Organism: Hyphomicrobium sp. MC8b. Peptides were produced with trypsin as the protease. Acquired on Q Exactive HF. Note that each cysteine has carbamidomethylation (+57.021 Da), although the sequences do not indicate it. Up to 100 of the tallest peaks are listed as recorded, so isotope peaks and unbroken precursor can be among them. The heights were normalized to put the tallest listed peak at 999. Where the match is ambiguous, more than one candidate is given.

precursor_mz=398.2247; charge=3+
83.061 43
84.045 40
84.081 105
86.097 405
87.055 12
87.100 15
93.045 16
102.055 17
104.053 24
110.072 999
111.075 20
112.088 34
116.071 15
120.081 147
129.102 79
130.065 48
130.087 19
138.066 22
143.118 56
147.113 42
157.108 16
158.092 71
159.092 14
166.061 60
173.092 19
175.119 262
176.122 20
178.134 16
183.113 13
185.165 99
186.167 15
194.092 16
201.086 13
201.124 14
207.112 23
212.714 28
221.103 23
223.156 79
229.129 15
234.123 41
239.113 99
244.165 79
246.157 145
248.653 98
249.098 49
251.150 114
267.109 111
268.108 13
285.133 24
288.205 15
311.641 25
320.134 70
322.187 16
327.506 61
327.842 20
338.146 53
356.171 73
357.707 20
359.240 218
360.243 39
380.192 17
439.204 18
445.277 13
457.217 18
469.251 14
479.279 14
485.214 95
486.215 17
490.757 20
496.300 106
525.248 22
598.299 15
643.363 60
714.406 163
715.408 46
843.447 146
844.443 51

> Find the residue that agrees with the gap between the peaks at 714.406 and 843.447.
A residue mass of 129.043, that of glutamate (E), matches the observed gap of 129.041.

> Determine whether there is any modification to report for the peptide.
No, none to report.

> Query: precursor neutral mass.
It comes to 1191.652 Da, via (m/z − 1.00728) × 3.

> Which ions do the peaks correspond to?
imm. H 110.072 | imm. L/I 86.097 | y1 175.119 | y3 359.240 | y6 714.406 | imm. F 120.081 | y7 843.447 | y2 246.157 | internal LH 251.150 | internal HE 267.109 | y4 496.300 | internal HE-CO 239.113 | a2 185.165 | y4++ 248.653 | internal HEAF 485.214 | internal LH-CO 223.156 | internal AFH 356.171 | y1-NH3 158.092 | internal HEA-H2O 320.134 | y8+++ 327.506 | y5 643.363 | internal HEA 338.146 | y7 iso1 844.443 | internal HE-H2O 249.098 | y6 iso1 715.408 | imm. E-H2O 84.045 | y3 iso1 360.243 | imm. R-NH3 112.088 | internal FH 285.133 | y8++ 490.757 | imm. H iso1 111.075 | y1 iso1 176.122 | y8+++ iso1 327.842 | y6++ 357.707 | internal EA-CO 173.092 | internal HEAF iso1 486.215 | internal LHE 380.192 | imm. E 102.055 | y1-H2O 157.108 | y5++ 322.187 | y2-NH3 229.129 | imm. L/I iso1 87.100 | a2 iso1 186.167 | y4-NH3 479.279 | internal EA 201.086

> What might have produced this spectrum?
VLHEAFHIAR
Chance of being right: 0.99
Alternatives: none